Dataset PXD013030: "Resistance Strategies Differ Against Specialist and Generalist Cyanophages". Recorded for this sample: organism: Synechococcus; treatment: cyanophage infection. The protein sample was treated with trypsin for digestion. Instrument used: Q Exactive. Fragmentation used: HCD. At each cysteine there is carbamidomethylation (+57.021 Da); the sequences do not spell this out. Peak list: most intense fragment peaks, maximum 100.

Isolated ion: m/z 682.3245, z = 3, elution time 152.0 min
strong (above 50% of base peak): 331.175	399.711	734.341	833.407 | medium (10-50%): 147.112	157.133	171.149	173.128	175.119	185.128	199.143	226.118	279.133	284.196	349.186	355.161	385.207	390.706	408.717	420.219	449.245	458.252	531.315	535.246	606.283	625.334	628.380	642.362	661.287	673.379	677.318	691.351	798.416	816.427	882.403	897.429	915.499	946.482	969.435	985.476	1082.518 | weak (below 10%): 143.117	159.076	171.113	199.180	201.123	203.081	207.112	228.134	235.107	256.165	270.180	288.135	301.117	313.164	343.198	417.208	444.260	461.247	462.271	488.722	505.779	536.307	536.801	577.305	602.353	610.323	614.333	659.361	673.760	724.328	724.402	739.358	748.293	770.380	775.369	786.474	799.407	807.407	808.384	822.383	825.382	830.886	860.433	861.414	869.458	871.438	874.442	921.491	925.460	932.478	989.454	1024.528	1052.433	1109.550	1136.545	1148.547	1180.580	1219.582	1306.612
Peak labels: 147.112 [y1 +K], 349.186 [y2 +W(ox)], 462.271 [y3 +L], 625.334 [y4 +Y], 724.402 [y5 +V], 871.438 [y6 +M(ox)], 985.476 [y7 +N], 1148.547 [y8 +Y], 1219.582 [y9 +A], 1306.612 [y10 +S], 830.886 [y13^2 +PQE], 199.143 [b2 +VV], 270.180 [b3 +A], 385.207 [b4 +D], 610.323 [b6 +PQ], 739.358 [b7 +E], 897.429 [b9 +SA], 331.175 [y2-H2O], 444.260 [y3-H2O], 808.384 [b8-H2O], 171.149 [a2]
Rank 1: VVADPQESAYNM(ox)VYLW(ox)K (90%)
PTMs: oxidation on M12 and oxidation on W16 | Molecular formula: C93H137N21O29S | Intensity explained: 23% | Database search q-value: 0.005 | Order taken from the database: P5-Q6